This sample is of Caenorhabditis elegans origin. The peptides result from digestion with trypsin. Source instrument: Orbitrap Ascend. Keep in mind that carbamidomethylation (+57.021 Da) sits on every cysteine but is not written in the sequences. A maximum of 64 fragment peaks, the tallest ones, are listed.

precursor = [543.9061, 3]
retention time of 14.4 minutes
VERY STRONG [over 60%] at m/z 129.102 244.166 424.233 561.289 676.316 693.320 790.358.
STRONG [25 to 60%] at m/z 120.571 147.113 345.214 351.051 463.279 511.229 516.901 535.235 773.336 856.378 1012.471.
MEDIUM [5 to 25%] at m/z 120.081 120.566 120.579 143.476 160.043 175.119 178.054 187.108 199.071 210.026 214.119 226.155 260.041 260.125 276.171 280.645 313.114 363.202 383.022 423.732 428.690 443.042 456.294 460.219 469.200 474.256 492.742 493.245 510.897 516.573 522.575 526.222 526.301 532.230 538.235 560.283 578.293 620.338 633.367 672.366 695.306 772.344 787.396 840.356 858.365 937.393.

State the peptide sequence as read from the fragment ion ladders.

At charge 3+, a precursor m/z of 543.9061 gives a neutral mass of 1628.696 Da.

With water plus a proton (19.018) as the starting point, the y ladder from the C-terminus reads:
y1 147.113: +128.095 = K
y2 244.166: +97.053 = P
y3 345.214: +101.048 = T
y4 474.256: +129.042 = E
y5 561.289: +87.033 = S
y6 676.316: +115.027 = D
y7 790.358: +114.042 = N
y8 937.393: +147.035 = M(+15.99)
Step from the final y ion to the whole peptide (MH+): 692.31 = a gap, left open

Reading the b ions from the N-terminus, with a proton (1.007) as the start:
b2 276.171: +275.164 = possibly F + K
b3 363.202: +87.031 = S
b5 578.293: +215.091 = possibly N + T, or Q + S
b6 693.320: +115.027 = D
b7 840.356: +147.036 = M(+15.99)

The steps fix {275.164}S{215.091}DM(ox)NDSETPK, where a mass stands for residues that they leave open.

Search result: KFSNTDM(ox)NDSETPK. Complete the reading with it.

KF weighs 275.163, for the gap of 275.164.
NT weighs 215.091, for the gap of 215.091.
Whole peptide: calculated 1628.699 Da, measured 1628.696.

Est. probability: 0.99
Annotated peaks:
y1 147.113
y2 244.166
y3 345.214
y4 474.256
y5 561.289
y6 676.316
y7 790.358
y8 937.393
y8(2+) 469.200
b2 276.171
b3 363.202
b5 578.293
b6 693.320
b7 840.356
y1-H2O 129.102
y2-H2O 226.155
y7-H2O 772.344
y7-NH3 773.336
b4-NH3 460.219
b5-H2O 560.283
b5-H2O(2+) 280.645
parent-CH4SO(3+) 522.575
parent-NH3(3+) 538.235
Imm-F 120.081